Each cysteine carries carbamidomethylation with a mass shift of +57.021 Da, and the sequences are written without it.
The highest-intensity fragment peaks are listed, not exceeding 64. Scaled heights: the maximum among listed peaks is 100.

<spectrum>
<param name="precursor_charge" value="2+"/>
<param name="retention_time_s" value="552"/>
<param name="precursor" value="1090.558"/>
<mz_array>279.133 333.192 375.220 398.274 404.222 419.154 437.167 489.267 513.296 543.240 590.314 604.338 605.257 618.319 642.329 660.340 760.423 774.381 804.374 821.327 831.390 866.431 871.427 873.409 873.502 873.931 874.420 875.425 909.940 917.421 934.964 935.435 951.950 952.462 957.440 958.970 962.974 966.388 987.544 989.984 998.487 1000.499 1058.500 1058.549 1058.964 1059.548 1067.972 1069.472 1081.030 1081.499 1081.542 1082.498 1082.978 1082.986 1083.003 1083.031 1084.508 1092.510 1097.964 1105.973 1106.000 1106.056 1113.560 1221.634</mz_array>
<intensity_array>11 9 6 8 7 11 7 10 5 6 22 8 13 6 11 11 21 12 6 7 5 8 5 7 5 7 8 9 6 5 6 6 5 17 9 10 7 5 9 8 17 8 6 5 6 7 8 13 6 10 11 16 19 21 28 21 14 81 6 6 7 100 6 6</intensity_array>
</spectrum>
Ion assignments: y3 +LDK = 375.22; y4 +N = 489.27; y5 +T = 590.31; y7 +GL = 760.42; y8 +I = 873.50; y9 +N = 987.54; y11 +SF = 1221.63; y19²⁺ = 962.97; y20²⁺ +A = 998.49; b6 = 513.30; b7 +M(ox) = 660.34; b9 +GG = 774.38; b10 +G = 831.39; y20-NH3²⁺ = 989.98; b7-H2O = 642.33; parent-CH4SO²⁺ = 1058.55; parent-H2O²⁺ = 1081.54
Best candidate: AIAGLSM(ox)GGGQSFNIGLTNLDK
How sure: 0.99
Mods: oxidation on M7
Molecular formula: C93H154N26O32S
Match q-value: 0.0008
Observed mass: 2179.101 Da
Order not shown by the fragments: A1-I2, G4-S6, S12-F13, G16-L17, L20-K22

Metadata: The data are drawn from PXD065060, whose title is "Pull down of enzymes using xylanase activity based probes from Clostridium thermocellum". The sample analysed here came from Acetivibrio thermocellus DSM 2360. Sample conditions: strain: DSM 2360; material: secretome; medium: MTC medium with cellobiose. Proteolysis was carried out with trypsin. Data acquired on timsTOF HT.